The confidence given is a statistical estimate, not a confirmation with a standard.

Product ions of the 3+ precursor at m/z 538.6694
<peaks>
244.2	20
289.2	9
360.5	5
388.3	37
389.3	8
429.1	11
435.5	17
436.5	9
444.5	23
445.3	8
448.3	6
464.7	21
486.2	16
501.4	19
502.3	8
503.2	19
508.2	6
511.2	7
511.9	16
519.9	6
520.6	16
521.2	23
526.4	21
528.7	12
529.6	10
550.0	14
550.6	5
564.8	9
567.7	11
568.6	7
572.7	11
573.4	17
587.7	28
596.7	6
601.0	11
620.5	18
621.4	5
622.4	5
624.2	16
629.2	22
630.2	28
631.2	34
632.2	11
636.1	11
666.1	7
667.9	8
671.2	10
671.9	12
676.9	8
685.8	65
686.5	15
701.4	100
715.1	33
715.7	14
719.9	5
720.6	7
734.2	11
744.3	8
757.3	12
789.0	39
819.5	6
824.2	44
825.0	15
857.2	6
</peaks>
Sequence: KIVSSTGALALSEIPK
Reliability: near certain, 99%
Modified residues: none | Molecular formula: C72H128N18O23 | Calculated monoisotopic mass: 1612.9400 Da | Cleavages seen: 7 of 15 | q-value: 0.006 | Protein: Dihydrolipoyl dehydrogenase (OsJ_17207, B9FML1) | Residues: 197-212
Ion assignments: 244.2 = y2, 464.7 = b10^2, 486.2 = y4, 550.6 = y11^2, 564.8 = b12^2, 573.4 = y5, 685.8 = b14^2, 744.3 = b8, 757.3 = y7

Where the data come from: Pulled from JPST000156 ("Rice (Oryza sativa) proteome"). Species of origin: Oryza sativa. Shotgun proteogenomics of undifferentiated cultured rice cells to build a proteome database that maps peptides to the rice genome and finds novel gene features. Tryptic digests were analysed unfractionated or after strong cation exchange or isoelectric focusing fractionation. Digestion was done with trypsin. Which instrument? LTQ Orbitrap. Fragments were measured at unit resolution, so match them within 0.5 m/z.